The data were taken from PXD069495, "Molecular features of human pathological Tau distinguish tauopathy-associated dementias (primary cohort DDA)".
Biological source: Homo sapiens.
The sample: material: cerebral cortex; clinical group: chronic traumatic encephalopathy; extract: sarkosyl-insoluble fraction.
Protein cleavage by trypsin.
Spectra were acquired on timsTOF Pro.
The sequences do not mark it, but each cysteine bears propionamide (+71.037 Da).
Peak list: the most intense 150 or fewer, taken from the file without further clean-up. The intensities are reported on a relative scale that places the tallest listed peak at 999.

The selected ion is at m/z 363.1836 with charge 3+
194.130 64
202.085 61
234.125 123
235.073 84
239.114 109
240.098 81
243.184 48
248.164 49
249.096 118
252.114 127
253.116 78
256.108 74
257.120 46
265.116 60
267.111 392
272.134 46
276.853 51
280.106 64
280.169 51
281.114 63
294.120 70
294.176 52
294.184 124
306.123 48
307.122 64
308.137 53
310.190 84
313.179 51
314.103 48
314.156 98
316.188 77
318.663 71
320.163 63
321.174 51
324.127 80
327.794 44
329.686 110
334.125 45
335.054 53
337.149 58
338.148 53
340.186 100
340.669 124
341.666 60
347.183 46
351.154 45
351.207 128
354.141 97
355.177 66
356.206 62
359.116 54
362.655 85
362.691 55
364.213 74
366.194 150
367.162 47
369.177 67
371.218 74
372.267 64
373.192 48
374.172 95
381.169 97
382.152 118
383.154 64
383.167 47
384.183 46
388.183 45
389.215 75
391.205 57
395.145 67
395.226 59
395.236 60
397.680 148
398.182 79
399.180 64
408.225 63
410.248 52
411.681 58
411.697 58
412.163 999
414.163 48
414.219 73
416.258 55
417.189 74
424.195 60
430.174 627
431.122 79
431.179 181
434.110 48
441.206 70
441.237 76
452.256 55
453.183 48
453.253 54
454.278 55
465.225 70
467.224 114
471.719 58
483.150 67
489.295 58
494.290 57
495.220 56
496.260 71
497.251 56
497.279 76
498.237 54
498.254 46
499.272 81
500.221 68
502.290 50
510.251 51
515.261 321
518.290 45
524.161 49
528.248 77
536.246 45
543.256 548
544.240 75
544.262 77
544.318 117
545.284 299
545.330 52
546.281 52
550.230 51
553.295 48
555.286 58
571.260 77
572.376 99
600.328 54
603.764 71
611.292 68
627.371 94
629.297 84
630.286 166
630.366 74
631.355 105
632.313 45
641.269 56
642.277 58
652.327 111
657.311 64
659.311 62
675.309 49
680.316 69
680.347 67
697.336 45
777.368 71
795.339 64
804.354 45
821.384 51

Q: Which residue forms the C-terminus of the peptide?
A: Lysine (K)

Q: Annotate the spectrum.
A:
- 294.184: y2
- 408.225: y3
- 545.284: y4
- 329.686: y5^2+
- 267.111: b2
- 430.174: b3
- 543.256: b4
- 272.134: b4^2+
- 680.316: b5
- 397.680: b6^2+
- 391.205: y3-NH3
- 528.248: y4-NH3
- 321.174: y5-NH3^2+
- 467.224: y7-NH3^2+
- 249.096: b2-H2O
- 412.163: b3-H2O
- 239.114: a2
- 515.261: a4
- 399.180: int. HNF
- 398.182: b6^2+ isotope
- 431.179: b3 isotope
- 544.262: b4 isotope

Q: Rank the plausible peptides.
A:
#1 HEYIHNFK, probability 95%

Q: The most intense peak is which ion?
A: You are looking at b3-H2O at m/z 412.163, which corresponds to the first 3 residues (HEY), charge 1+ after loss of water.

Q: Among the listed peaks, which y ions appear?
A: y2, y3, y4 and y5.

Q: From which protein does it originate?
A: Microtubule-associated protein RP/EB family member 2 (MAPRE2, Q15555), residues 112 to 119 (other genes whose proteins hold it: 1).

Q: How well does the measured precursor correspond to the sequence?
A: The error is +3.9 ppm, given a calculated m/z of 363.1822.